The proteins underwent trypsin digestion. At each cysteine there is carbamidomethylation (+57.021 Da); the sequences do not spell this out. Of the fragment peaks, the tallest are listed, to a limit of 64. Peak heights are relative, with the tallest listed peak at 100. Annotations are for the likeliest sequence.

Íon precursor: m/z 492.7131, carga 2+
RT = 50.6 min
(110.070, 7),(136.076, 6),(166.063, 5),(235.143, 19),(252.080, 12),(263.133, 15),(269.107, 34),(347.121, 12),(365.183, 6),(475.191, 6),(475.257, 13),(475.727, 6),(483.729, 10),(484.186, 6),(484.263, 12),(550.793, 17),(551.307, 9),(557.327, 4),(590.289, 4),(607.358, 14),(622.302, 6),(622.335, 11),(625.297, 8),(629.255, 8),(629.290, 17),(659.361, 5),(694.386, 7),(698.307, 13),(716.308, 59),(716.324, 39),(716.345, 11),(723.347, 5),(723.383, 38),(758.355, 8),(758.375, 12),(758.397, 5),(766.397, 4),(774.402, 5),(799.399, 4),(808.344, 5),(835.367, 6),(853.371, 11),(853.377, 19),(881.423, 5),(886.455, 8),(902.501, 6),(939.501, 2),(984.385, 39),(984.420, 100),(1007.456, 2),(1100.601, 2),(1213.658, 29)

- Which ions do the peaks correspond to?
  629.290 -> y4; 716.324 -> y5 +S; 853.377 -> y6 +H; 269.107 -> b2 +MH; 698.307 -> y5-H2O; 835.367 -> y6-H2O; 984.420 -> prec; 110.070 -> H immonium

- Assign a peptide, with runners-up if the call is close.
  MHSFFCR, probability 95%

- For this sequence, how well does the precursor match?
  The m/z calculates to 492.7126, so the error is +1.1 ppm.